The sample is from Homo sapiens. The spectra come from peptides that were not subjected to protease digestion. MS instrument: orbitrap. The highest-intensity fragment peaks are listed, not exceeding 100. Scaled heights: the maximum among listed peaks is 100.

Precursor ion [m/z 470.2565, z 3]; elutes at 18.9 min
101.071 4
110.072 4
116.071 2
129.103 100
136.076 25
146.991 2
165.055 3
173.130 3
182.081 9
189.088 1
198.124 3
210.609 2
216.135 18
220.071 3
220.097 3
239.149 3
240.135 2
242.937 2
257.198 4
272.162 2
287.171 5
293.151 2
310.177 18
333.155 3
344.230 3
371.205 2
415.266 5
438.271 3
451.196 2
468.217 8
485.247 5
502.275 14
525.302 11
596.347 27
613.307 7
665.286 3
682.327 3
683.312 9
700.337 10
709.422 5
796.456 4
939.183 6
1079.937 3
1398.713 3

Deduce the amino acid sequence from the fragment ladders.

Precursor m/z 470.2565 at 3+ works out to 1407.748 Da neutral mass.

Take water plus a proton (19.018) as the start and read the y series from the C-terminus:
y1 182.081: +163.063 = Y
y2 310.177: +128.096 = K
y3 438.271: +128.094 = K
y4 525.302: +87.031 = S
y5 596.347: +71.045 = A
y6 709.422: +113.075 = L/I
y7 796.456: +87.034 = S
The whole peptide (MH+) lies 612.30 above the last y ion, matching a gap that this step does not resolve

b ladder, read from the N-terminal end, beginning with a proton (1.007):
b ion 371.205: +370.198 = a gap that this step does not resolve
b ion 485.247: +114.042 = N
b ion 613.307: +128.060 = Q
b ion 700.337: +87.030 = S

Together the steps give (370.198 Da)NQSLASKKY, with each open stretch written as its mass. I and L are not distinguished.

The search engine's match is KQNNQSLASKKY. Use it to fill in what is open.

KQN accounts for the 370.198 gap (calc. 370.196).
Total: 1407.747 Da calculated, 1407.748 Da from the precursor.

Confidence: 99%
Peak identities:
y1: 182.081
y2: 310.177
y3: 438.271
y4: 525.302
y5: 596.347
y6: 709.422
y7: 796.456
b3: 371.205
b4: 485.247
b5: 613.307
b6: 700.337
y2-NH3: 293.151
b2-H2O: 239.149
b2-NH3: 240.135
b4-NH3: 468.217
b6-H2O: 682.327
b6-NH3: 683.312
internal SK-H2O: 198.124
internal SK: 216.135
internal KK: 257.198
internal SLA: 272.162
internal ASK: 287.171
internal SKK: 344.230
internal ASKK: 415.266
imm Q: 101.071
imm Y: 136.076